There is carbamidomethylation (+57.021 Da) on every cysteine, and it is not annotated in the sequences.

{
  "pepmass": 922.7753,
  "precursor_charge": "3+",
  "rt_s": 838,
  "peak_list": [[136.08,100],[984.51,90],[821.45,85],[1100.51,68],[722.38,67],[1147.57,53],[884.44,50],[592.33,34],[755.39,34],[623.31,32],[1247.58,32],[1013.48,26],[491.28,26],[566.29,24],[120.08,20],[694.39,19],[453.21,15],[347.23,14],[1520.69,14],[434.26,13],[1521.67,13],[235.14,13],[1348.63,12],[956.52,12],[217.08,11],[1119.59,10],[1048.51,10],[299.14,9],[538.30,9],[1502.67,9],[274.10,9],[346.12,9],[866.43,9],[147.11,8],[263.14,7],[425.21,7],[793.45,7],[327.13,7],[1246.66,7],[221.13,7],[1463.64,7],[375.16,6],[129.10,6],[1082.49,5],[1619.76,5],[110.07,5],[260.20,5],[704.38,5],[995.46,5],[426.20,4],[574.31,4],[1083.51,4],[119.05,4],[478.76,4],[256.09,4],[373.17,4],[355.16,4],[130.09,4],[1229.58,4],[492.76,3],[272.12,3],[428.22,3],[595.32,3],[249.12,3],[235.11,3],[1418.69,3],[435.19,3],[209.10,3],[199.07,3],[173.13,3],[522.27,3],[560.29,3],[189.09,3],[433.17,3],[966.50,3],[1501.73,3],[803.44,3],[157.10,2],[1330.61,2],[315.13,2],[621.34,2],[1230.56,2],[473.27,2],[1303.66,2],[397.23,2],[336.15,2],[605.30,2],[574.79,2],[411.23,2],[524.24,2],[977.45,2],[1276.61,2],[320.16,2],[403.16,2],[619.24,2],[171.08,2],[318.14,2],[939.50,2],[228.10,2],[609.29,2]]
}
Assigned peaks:
* 147.11 = y1 +K
* 260.20 = y2 +L
* 347.23 = y3 +S
* 434.26 = y4 +S
* 491.28 = y5 +G
* 592.33 = y6 +T
* 755.39 = y7 +Y
* 884.44 = y8 +E
* 1013.48 = y9 +E
* 1100.51 = y10 +S
* 1247.58 = y11 +F
* 1348.63 = y12 +T
* 1463.64 = y13 +D
* 1520.69 = y14 +G
* 1619.76 = y15 +V
* 453.21 = b4
* 566.29 = b5 +L
* 623.31 = b6 +G
* 722.38 = b7 +V
* 821.45 = b8 +V
* 411.23 = b8(2+)
* 984.51 = b9 +Y
* 492.76 = b9(2+)
* 1147.57 = b10 +Y
* 1246.66 = b11 +V
* 1303.66 = b12 +G
* 1418.69 = b13 +D
* 129.10 = y1-18
* 130.09 = y1-17
* 473.27 = y5-18
* 866.43 = y8-18
* 995.46 = y9-18
* 1082.49 = y10-18
* 1229.58 = y11-18
* 1230.56 = y11-17
* 1330.61 = y12-18
* 1502.67 = y14-18
* 605.30 = b6-18
* 704.38 = b7-18
* 803.44 = b8-18
* 966.50 = b9-18
* 1501.73 = b14-18
* 173.13 = a2
* 425.21 = a4
* 538.30 = a5
* 595.32 = a6
* 694.39 = a7
* 956.52 = a9
* 1119.59 = a10
* 157.10 = internal-GV
* 189.09 = internal-TD-28
* 199.07 = internal-TD-18
* 217.08 = internal-TD
* 221.13 = internal-TF-28
* 235.11 = internal-FS
* 235.14 = internal-VY-28
* 249.12 = internal-TF
* 256.09 = internal-GDT-18
* 263.14 = internal-VY
* 272.12 = internal-VGD
* 274.10 = internal-GDT
* 299.14 = internal-YY-28
* 318.14 = internal-TFS-18
* 320.16 = internal-YVG
* 327.13 = internal-YY
* 336.15 = internal-TFS
* 346.12 = internal-SEE
* 373.17 = internal-VGDT
* 426.20 = internal-VYY
* 435.19 = internal-YVGD
* 110.07 = imm(H)
* 120.08 = imm(F)
* 136.08 = imm(Y)
Possible peptides:
- VTDHLGVVYYVGDTFSEEYTGSSLK (99%)
Chemical formula: C125H184N28O43 | Intensity explained: 92%

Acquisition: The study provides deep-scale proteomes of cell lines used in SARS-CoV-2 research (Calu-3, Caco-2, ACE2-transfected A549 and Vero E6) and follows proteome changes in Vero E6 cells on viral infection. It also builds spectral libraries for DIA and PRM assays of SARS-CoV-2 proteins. Enzymatic digestion was performed using trypsin. The instrument was Orbitrap Fusion Lumos.